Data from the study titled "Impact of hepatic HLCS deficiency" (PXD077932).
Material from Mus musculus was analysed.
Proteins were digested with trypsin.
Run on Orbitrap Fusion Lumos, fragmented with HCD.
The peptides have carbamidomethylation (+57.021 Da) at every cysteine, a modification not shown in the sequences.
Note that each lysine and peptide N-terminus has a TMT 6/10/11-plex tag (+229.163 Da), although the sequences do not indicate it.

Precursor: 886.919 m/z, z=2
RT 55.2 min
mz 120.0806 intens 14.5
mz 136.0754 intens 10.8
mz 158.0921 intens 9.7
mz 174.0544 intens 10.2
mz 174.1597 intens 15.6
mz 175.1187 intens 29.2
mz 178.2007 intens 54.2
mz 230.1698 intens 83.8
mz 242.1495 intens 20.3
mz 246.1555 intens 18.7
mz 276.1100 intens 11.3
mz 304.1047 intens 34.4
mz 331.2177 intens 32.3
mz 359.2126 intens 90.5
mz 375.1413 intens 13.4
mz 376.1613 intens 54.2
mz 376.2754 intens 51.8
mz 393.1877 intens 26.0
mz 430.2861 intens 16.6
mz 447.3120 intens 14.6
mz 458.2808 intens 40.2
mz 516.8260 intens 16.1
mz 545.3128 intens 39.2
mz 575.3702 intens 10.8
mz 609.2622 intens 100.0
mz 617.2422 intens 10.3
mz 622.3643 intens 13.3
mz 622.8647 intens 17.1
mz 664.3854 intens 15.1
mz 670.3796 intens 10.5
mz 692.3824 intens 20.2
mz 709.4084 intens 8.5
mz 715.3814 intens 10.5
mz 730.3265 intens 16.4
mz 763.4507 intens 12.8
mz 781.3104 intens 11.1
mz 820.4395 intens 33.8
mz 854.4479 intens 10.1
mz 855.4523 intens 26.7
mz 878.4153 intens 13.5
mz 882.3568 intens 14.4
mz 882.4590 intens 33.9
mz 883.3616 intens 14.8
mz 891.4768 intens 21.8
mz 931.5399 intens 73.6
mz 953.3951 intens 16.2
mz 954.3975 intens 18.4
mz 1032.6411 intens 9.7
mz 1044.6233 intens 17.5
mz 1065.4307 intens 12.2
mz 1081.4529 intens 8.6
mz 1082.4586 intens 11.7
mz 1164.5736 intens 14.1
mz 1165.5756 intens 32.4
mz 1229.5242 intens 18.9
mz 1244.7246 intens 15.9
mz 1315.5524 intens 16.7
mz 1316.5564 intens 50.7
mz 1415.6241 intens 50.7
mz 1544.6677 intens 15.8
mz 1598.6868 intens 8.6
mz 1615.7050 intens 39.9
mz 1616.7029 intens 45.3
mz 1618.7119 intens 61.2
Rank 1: EVSFQATGDSEW[+31.9898]R
How sure: high, 90%
Modifications: dioxidation on W12; Matched intensity: 44%; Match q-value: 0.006; Protein match: Complement component 1 Q subcomponent-binding protein, mitochondrial (C1qbp, O35658); Protein positions: 204-216; Observed mass: 1771.823 Da; Order not shown by the fragments: G8-D9, S10-E11
Assigned peaks:
mz 120.0806 intens 14.5 <imm(F)>
mz 136.0754 intens 10.8 <unknown>
mz 158.0921 intens 9.7 <y1-NH3>
mz 174.0544 intens 10.2 <unknown>
mz 174.1597 intens 15.6 <unknown>
mz 175.1187 intens 29.2 <y1>
mz 178.2007 intens 54.2 <unknown>
mz 230.1698 intens 83.8 <whole tag>
mz 242.1495 intens 20.3 <unknown>
mz 246.1555 intens 18.7 <unknown>
mz 276.1100 intens 11.3 <unknown>
mz 304.1047 intens 34.4 <unknown>
mz 331.2177 intens 32.3 <a1>
mz 359.2126 intens 90.5 <b1>
mz 375.1413 intens 13.4 <unknown>
mz 376.1613 intens 54.2 <y2-NH3>
mz 376.2754 intens 51.8 <unknown>
mz 393.1877 intens 26.0 <y2>
mz 430.2861 intens 16.6 <a2>
mz 447.3120 intens 14.6 <unknown>
mz 458.2808 intens 40.2 <b2>
mz 516.8260 intens 16.1 <unknown>
mz 545.3128 intens 39.2 <b3>
mz 575.3702 intens 10.8 <unknown>
mz 609.2622 intens 100.0 <y4>
mz 617.2422 intens 10.3 <unknown>
mz 622.3643 intens 13.3 <unknown>
mz 622.8647 intens 17.1 <unknown>
mz 664.3854 intens 15.1 <a4>
mz 670.3796 intens 10.5 <unknown>
mz 692.3824 intens 20.2 <b4>
mz 709.4084 intens 8.5 <unknown>
mz 715.3814 intens 10.5 <unknown>
mz 730.3265 intens 16.4 <unknown>
mz 763.4507 intens 12.8 <unknown>
mz 781.3104 intens 11.1 <y6>
mz 820.4395 intens 33.8 <b5>
mz 854.4479 intens 10.1 <unknown>
mz 855.4523 intens 26.7 <unknown>
mz 878.4153 intens 13.5 <unknown>
mz 882.3568 intens 14.4 <y7>
mz 882.4590 intens 33.9 <unknown>
mz 883.3616 intens 14.8 <y7 13C>
mz 891.4768 intens 21.8 <b6>
mz 931.5399 intens 73.6 <unknown>
mz 953.3951 intens 16.2 <y8>
mz 954.3975 intens 18.4 <y8 13C>
mz 1032.6411 intens 9.7 <unknown>
mz 1044.6233 intens 17.5 <unknown>
mz 1065.4307 intens 12.2 <unknown>
mz 1081.4529 intens 8.6 <y9>
mz 1082.4586 intens 11.7 <unknown>
mz 1164.5736 intens 14.1 <b9>
mz 1165.5756 intens 32.4 <unknown>
mz 1229.5242 intens 18.9 <unknown>
mz 1244.7246 intens 15.9 <unknown>
mz 1315.5524 intens 16.7 <y11>
mz 1316.5564 intens 50.7 <unknown>
mz 1415.6241 intens 50.7 <unknown>
mz 1544.6677 intens 15.8 <unknown>
mz 1598.6868 intens 8.6 <unknown>
mz 1615.7050 intens 39.9 <unknown>
mz 1616.7029 intens 45.3 <unknown>
mz 1618.7119 intens 61.2 <unknown>